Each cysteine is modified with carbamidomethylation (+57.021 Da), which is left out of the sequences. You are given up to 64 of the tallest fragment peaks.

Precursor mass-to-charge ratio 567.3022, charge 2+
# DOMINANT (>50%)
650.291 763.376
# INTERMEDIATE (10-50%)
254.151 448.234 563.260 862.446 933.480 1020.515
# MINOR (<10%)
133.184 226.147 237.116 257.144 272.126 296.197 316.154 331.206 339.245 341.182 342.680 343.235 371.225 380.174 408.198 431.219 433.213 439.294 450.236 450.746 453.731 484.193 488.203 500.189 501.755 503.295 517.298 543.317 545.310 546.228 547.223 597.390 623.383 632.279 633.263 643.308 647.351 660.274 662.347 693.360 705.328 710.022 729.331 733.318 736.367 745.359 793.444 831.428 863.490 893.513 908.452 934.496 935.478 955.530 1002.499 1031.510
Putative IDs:
- LSAVLSDCIR (very high, 99%)
Molecular formula: C47H84N14O16S
Monoisotopic mass: 1132.5910 Da
Mass error: -1.1 ppm
Neutral mass: 1132.590 Da
Residues whose order the peaks leave open: C8-R10
Matched peaks: 254.151 b3-H2O, 343.235 a4, 371.225 b4, 448.234 y3, 501.755 y9-H2O++, 546.228 y4-NH3, 563.260 y4, 632.279 y5-H2O, 633.263 y5-NH3, 650.291 y5, 745.359 y6-H2O, 763.376 y6, 862.446 y7, 933.480 y8, 1002.499 y9-H2O, 1020.515 y9

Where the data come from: This one is from Ovis aries. Protease: trypsin. Source instrument: timsTOF Pro.